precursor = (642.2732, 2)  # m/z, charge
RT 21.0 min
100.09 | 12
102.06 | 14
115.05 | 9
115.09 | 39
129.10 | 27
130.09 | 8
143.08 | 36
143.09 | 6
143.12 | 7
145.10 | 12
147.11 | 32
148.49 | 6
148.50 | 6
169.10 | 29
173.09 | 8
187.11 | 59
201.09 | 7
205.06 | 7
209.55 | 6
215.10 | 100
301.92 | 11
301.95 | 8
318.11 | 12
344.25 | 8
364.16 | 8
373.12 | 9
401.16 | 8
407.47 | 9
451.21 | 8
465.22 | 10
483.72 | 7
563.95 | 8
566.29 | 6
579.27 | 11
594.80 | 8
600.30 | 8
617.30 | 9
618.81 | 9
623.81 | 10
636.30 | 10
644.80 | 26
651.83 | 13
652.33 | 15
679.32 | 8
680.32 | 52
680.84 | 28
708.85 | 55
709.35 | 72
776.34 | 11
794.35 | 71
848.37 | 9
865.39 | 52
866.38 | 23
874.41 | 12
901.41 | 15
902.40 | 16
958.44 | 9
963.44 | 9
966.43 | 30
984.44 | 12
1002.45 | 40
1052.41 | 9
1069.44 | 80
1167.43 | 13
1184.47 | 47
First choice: VDCTANTNTCNK [99%]
PTMs: none
Chemical formula: C48H82N16O21S2
Precursor mass error: +2.9 ppm
Intensity explained: 47%
Bond coverage: 9 of 11
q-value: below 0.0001
Neutral mass: 1282.532 Da
Order taken from the database: N6-T7, C10-N11
Labelled peaks: y1 (147.11), y3 (364.16), y4 (465.22), y5 (579.27), y7 (794.35), y8 (865.39), y9 (966.43), y9++ (483.72), y10 (1069.44), y11 (1184.47), b2 (215.10), b3 (318.11), y1-H2O (129.10), y1-NH3 (130.09), y7-H2O (776.34), y8-NH3 (848.37), y10-NH3 (1052.41), y11-NH3 (1167.43), a2 (187.11), internal TA-CO (145.10), internal TA (173.09), internal CT (205.06)

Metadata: This one is from Mus musculus. Sample details: strain: C57BL/10J; extract: SDS lysate, MED FASP LysC and trypsin digest. The sample was digested using trypsin. For these measurements the instrument was Q Exactive HF and fragmentation was done by HCD.